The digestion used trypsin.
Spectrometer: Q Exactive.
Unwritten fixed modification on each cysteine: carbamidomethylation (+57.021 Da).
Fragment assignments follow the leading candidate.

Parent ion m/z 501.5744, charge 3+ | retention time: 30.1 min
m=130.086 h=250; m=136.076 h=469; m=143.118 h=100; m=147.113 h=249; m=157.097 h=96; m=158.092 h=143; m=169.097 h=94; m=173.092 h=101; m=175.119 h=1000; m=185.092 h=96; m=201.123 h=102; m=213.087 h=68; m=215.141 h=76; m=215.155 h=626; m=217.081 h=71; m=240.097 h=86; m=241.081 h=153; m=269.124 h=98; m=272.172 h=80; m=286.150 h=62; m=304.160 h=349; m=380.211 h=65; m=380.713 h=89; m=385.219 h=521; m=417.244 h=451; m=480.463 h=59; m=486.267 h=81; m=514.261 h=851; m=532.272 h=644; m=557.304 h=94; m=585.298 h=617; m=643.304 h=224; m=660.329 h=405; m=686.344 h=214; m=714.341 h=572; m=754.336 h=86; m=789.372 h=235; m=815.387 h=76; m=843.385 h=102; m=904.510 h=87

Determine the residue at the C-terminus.
Arginine [R].

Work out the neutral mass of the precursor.
1501.701 Da, calculated as (m/z − 1.00728) × 3.

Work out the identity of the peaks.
{"175.119": "y1 +R", "304.160": "y2 +E", "417.244": "y3 +I", "532.272": "y4 +D", "660.329": "y5 +Q", "789.372": "y6 +E", "385.219": "b3 +RLD", "514.261": "b4 +E", "585.298": "b5 +A", "714.341": "b6 +E", "843.385": "b7 +E", "158.092": "y1-NH3", "286.150": "y2-H2O", "643.304": "y5-NH3", "486.267": "a4", "557.304": "a5", "686.344": "a6", "815.387": "a7"}

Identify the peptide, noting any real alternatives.
RLDEAEEQDIER
Reliability: 99%

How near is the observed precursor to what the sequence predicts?
The mass error is +0.3 ppm, as the calculated m/z is 501.5742.